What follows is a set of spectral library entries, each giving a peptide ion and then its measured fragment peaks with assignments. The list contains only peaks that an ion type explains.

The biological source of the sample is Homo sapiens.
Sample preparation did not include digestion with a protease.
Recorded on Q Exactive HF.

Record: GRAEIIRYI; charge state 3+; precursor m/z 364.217
84.045;0.04 <immonium E-H2O>, 86.097;1.00 <immonium L/I>, 102.055;0.04 <immonium E>, 112.087;0.03 <immonium R-NH3>, 132.102;0.05 <y1>, 136.076;0.17 <immonium Y>
197.104;0.06 <b2-NH3>, 201.087;0.01 <internal AE>, 207.608;0.02 <b4(2+)>, 214.129;0.09 <b2>, 257.171;0.04 <a3>, 268.140;0.02 <b3-NH3>
270.192;0.04 <internal IR>, 285.167;0.07 <b3>, 295.165;0.04 <y2>, 386.215;0.24 <a4>, 389.737;0.04 <b7-H2O(2+)>, 414.209;0.79 <b4>
433.254;0.01 <y3-H2O>, 434.240;0.04 <y3-NH3>, 451.267;0.53 <y3>, 499.298;0.14 <a5>, 509.281;0.02 <b5-H2O>, 527.294;0.20 <b5>
564.351;0.74 <y4>, 677.436;0.12 <y5>, 796.477;0.18 <b7>
ID confidence: 99%

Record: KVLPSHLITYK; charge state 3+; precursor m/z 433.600
110.072;0.50 <immonium H>, 129.102;0.69 <y1-H2O>, 130.087;0.14 <y1-NH3>, 136.076;0.45 <immonium Y>, 147.113;0.20 <y1>, 211.144;0.06 <b2-NH3>
310.176;0.06 <y2>, 328.225;0.04 <internal LIT>, 379.734;0.03 <b7-NH3(2+)>, 411.225;0.07 <y3>, 524.309;0.12 <y4>, 536.314;0.15 <y9(2+)>
548.321;0.05 <internal PSHLI>, 637.391;0.14 <y5>, 645.371;0.10 <b6-NH3>, 774.449;0.19 <y6>, 861.481;0.07 <y7>, 958.536;1.00 <y8>
ID confidence: 99%